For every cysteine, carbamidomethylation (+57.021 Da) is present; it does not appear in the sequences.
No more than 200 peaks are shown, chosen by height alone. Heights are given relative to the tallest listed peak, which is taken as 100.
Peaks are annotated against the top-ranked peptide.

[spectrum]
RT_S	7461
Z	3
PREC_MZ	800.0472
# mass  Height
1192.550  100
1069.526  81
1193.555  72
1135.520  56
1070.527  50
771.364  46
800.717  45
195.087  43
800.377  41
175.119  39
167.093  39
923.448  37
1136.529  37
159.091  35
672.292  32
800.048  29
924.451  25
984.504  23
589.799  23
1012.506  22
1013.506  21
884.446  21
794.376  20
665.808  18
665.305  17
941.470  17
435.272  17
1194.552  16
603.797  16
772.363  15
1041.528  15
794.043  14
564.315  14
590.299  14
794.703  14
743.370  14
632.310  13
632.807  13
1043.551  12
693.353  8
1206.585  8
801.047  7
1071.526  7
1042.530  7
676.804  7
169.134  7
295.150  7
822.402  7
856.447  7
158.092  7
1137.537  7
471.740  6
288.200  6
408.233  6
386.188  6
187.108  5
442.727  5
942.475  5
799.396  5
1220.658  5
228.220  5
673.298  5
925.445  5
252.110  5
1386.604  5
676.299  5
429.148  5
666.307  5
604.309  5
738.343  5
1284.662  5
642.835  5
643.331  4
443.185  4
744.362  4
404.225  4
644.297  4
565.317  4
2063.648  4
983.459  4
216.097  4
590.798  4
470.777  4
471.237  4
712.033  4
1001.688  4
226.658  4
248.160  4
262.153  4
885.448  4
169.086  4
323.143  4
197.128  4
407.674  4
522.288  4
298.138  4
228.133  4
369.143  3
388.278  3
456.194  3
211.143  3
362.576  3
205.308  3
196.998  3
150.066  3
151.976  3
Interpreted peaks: 175.119 = y1, 288.200 = y2, 435.272 = y3, 564.315 = y4, 693.353 = y5, 822.402 = y6, 923.448 = y7, 1135.520 = y9, 1192.550 = y10, 665.305 = y11++, 443.185 = b3, 672.292 = b6, 771.364 = b7, 386.188 = b7++, 884.446 = b8, 442.727 = b8++, 941.470 = b9, 471.237 = b9++, 1012.506 = b10, 1069.526 = b11, 1206.585 = b12, 603.797 = b12++, 632.310 = b13++, 738.343 = b15++, 158.092 = y1-NH3, 644.297 = a6, 743.370 = a7, 856.447 = a8, 984.504 = a10, 1041.528 = a11, 794.043 = prec-H2O+++, 800.048 = prec+++, 167.093 = int(GH-CO), 195.087 = int(GH), 252.110 = int(GHG), 323.143 = int(GAGH), 565.317 = y4 M+1, 632.807 = b13++ M+1, 665.808 = y11++ M+1, 666.307 = y11++ M+2, 673.298 = b6 M+1, 772.363 = b7 M+1, 794.376 = prec-H2O+++ M+1, 794.703 = prec-H2O+++ M+2, 800.377 = prec+++ M+1, 800.717 = prec+++ M+2, 801.047 = prec+++ M+3, 885.448 = b8 M+1, 924.451 = y7 M+1, 942.475 = b9 M+1, 1013.506 = b10 M+1, 1042.530 = a11 M+1, 1070.527 = b11 M+1, 1071.526 = b11 M+2, 1136.529 = y9 M+1, 1137.537 = y9 M+2, 1193.555 = y10 M+1, 1194.552 = y10 M+2
Rank 1: (fo)-REEGTAVLGAGHGPDTEEEFLR
Est. probability: 35%
Runners-up: none of these [65%]

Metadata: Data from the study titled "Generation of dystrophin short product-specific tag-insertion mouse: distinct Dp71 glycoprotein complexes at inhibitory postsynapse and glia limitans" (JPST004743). Species: Mus musculus. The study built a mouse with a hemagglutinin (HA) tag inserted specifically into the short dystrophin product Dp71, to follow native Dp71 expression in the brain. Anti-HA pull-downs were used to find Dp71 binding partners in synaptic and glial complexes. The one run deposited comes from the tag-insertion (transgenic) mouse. The digestion used trypsin. Precursors were fragmented using HCD; instrument: Q Exactive.